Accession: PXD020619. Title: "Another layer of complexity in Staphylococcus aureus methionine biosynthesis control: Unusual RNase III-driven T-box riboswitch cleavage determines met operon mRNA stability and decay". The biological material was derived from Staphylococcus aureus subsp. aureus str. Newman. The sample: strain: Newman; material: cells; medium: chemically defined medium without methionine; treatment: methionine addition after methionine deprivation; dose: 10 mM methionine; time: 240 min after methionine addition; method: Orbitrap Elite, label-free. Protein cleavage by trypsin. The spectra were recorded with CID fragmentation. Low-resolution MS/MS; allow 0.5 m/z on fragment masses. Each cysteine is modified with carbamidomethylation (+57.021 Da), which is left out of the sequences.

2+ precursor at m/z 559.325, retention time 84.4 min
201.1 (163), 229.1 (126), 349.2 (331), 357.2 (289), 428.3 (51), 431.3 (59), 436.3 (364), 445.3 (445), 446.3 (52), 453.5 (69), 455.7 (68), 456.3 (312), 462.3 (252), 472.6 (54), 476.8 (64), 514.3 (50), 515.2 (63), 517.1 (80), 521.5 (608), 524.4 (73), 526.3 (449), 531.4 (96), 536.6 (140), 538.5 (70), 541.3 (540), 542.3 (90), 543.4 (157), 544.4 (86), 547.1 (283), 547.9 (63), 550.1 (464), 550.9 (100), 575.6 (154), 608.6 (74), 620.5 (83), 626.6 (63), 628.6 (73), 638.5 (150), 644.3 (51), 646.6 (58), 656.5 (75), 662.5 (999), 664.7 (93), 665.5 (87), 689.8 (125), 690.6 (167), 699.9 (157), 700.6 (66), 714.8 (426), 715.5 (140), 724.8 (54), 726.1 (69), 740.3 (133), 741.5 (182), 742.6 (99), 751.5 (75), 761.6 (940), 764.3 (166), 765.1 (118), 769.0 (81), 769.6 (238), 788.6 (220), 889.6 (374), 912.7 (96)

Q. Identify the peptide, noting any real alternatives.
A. DLQVSLITTK (99%)

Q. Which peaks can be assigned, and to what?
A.
201.1	a2
229.1	b2
349.2	y3
357.2	b3
428.3	a4
445.3	y8++ or y4-NH3
456.3	b4
462.3	y4
543.4	b5
550.1	prec-H2O++
575.6	y5
638.5	b6-H2O
656.5	b6
662.5	y6
751.5	b7-H2O
761.6	y7
769.6	b7
889.6	y8

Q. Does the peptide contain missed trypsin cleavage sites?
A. None were missed.